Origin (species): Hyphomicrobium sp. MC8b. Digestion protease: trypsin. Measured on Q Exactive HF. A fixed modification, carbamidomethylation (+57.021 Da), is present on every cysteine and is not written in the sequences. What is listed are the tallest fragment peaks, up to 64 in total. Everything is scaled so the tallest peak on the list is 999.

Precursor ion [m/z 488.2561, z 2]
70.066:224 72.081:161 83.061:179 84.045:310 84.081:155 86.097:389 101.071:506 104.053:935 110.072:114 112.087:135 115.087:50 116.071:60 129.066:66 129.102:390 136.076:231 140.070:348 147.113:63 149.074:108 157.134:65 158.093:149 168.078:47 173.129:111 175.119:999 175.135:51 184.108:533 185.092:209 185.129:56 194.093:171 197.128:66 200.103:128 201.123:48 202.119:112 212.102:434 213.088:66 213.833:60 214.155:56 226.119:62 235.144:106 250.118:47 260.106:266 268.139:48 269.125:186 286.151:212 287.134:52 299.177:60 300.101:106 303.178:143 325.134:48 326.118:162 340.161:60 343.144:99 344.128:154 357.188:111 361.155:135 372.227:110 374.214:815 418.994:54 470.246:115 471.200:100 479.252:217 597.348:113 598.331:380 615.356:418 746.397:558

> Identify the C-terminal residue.
Arginine [R].

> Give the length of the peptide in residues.
8 amino acid residues.

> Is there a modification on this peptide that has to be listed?
Nope.

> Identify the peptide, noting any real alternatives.
QTMQIAQR (high)

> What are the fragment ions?
  175.119 y1
  303.178 y2
  374.214 y3
  615.356 y5
  746.397 y6
  361.155 b3
  158.093 y1-NH3
  286.151 y2-NH3
  357.188 y3-NH3
  598.331 y5-NH3
  212.102 b2-H2O
  213.088 b2-NH3
  343.144 b3-H2O
  344.128 b3-NH3
  471.200 b4-H2O
  101.071 a1
  202.119 a2
  479.252 p-H2O 2+
  157.134 int IA-CO
  185.129 int IA
  200.103 int AQ
  260.106 int MQ
  84.045 imm(Q-NH3)
  86.097 imm(L/I)
  104.053 imm(M)
  112.087 imm(R-NH3)